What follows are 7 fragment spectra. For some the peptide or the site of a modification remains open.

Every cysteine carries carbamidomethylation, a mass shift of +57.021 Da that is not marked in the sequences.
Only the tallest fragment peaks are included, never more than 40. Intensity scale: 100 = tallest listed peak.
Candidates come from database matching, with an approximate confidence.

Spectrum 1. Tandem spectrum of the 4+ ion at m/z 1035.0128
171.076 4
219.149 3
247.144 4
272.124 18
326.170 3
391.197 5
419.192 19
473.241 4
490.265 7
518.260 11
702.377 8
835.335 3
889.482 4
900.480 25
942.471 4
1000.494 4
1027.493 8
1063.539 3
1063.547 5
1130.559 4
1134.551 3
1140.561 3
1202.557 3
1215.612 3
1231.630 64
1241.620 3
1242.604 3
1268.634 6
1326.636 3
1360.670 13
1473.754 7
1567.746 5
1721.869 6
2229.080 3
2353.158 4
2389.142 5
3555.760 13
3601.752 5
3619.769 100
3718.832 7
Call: GDVFVPMESRPDVVLQGNQM(ox)SITFLEPAYPTPGHVHR - 65%; alternatively GDVFVPM(ox)ESRPDVVLQGNQMSITFLEPAYPTPGHVHR - 25%
Interpreted peaks (top candidate): {"y_32": 3619.77, "y_11": 1231.63, "y_8": 900.48, "b_4": 419.19, "b_3": 272.12, "y_32-CH4SO": 3555.76, "y_12": 1360.67, "b_5": 518.26, "y_6": 702.38, "a_5": 490.27, "y_33": 3718.83, "y_13": 1473.75, "y_15": 1721.87, "a_4": 391.20, "y_32-H2O": 3601.75, "y_9": 1063.55, "int. VF": 247.14, "int. VF-CO": 219.15}

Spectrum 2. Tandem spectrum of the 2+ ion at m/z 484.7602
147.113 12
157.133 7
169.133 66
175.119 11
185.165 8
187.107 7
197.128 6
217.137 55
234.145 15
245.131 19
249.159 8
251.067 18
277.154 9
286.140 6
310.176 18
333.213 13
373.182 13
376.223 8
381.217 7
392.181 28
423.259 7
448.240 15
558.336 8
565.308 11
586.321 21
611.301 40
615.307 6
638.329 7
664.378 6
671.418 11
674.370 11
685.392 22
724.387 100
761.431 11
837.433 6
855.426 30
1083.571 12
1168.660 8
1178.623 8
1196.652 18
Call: LMIYDVSK - 99%
Molecular formula: C44H73N9O13S | Bonds covered: 7 of 7 | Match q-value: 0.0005 | Order not fixed by the main ion series: none
Interpreted peaks: {"y_6": 724.39, "a_2": 217.14, "y_5": 611.30, "y_7": 855.43, "int. IYD": 392.18, "b_2": 245.13, "y_4": 448.24, "y_2": 234.15, "y_3": 333.21, "y_1": 147.11, "int. IY": 277.15, "int. IY-CO": 249.16, "int. VS": 187.11}

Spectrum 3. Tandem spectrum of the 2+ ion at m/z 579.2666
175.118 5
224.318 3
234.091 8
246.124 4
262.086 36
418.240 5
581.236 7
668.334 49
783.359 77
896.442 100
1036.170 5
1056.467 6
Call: TCLDSYGVSR - 99%
Molecular formula: C47H76N14O18S | Bonds covered: 6 of 9 | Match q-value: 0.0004 | Order not fixed by the main ion series: S5-Y6, G7-S9
Interpreted peaks: {"y_8": 896.44, "y_7": 783.36, "y_6": 668.33, "b_2": 262.09, "a_2": 234.09, "y_9": 1056.47, "y_1": 175.12, "y_4": 418.24}

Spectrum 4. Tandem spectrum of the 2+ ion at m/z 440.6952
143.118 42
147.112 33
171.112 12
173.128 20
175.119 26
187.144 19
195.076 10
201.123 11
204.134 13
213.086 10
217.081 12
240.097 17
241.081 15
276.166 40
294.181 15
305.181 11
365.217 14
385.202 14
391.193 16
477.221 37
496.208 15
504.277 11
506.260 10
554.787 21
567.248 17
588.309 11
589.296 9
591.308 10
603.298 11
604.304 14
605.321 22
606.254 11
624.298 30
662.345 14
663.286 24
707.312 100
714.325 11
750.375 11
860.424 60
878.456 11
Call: CDTIDTR - 99%
Molecular formula: C33H57N11O15S | Bonds covered: 5 of 6 | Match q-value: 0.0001 | Order not fixed by the main ion series: C1-D2
Interpreted peaks: {"y_2": 276.17, "y_1": 175.12, "y_5": 605.32, "y_3": 391.19, "y_4": 504.28}

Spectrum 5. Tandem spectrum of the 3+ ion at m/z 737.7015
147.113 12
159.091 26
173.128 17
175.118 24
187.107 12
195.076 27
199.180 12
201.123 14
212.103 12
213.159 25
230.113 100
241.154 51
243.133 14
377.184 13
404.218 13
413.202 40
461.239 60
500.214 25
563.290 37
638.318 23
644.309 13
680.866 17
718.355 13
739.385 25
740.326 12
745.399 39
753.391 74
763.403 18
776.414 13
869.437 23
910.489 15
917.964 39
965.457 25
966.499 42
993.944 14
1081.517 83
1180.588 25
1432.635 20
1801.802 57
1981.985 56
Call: TQFPSLDIEVDGGVGPDTVHK - 90%
Molecular formula: C97H151N25O34 | Bonds covered: 8 of 20 | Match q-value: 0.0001 | Order not fixed by the main ion series: T1-Q2, S5-E9, G12-V14, G15-H20
Interpreted peaks: {"b_2": 230.11, "y_11": 1081.52, "y_7": 753.39, "y_19": 1981.99, "y_10": 966.50, "int. PSLD": 413.20, "y_18++": 917.96, "y_12": 1180.59, "y_17++": 869.44, "int. SL-CO": 173.13, "int. IE": 243.13, "int. SL": 201.12, "b_3": 377.18, "b_2-H2O": 212.10, "y_1": 147.11}

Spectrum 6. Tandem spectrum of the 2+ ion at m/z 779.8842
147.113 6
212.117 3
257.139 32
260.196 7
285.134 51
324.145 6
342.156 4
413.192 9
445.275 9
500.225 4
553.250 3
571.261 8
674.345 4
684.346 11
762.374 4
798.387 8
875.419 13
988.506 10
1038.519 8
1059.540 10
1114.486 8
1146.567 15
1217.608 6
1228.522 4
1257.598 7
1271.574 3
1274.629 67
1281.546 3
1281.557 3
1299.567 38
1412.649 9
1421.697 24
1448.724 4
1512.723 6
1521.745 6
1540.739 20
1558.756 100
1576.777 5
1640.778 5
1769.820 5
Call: HLEHPEQQDGQLK - 90%
Molecular formula: C66H103N21O23 | Bonds covered: 4 of 12 | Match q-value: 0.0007 | Order not fixed by the main ion series: L2-D9, G10-Q11
Interpreted peaks: {"p": 1558.76, "b_11": 1299.57, "y_12": 1421.70, "b_12": 1412.65, "y_4": 445.28, "b_9": 1114.49, "y_2": 260.20, "y_1": 147.11, "a_11": 1271.57, "b_11-H2O": 1281.56}

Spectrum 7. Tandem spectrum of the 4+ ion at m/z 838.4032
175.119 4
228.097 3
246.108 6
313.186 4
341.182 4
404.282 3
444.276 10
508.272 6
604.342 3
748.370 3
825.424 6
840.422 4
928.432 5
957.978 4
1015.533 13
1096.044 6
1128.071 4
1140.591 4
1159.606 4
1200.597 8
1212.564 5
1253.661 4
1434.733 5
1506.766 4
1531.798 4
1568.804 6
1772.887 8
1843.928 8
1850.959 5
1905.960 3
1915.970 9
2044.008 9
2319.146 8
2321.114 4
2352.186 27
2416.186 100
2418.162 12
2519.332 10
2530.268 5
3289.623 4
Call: SGTICSSELPGAFEAAGFHLNEHLYNM(ox)IIR - 90%
Molecular formula: C147H224N40O46S2 | Bonds covered: 11 of 29 | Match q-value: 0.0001 | Order not fixed by the main ion series: S1-T3, I4-L9, G11-A12, G17-F18, H19-L24, Y25-I29
Interpreted peaks: {"y_21": 2416.19, "y_21-CH4SO": 2352.19, "y_17": 2044.01, "y_14": 1772.89, "y_15": 1843.93, "y_20": 2319.15, "y_6": 825.42, "b_3": 246.11, "y_12": 1568.80, "y_18++": 1096.04, "y_16-CH4SO": 1850.96, "b_4-H2O": 341.18, "y_16++": 957.98, "y_1": 175.12, "b_3-H2O": 228.10}

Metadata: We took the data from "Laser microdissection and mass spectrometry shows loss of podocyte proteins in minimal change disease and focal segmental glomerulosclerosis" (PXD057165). The specimen is from Homo sapiens. FFPE kidney sections on PEN slides, deparaffinized; glomeruli laser-microdissected; proteins extracted by heating at 98°C in Tris/zwittergent, reduced with TCEP, alkylated with iodoacetamide, digested with trypsin/LysC; label-free LC-MS/MS on Q Exactive. Digestion was done with trypsin. Spectra from Q Exactive.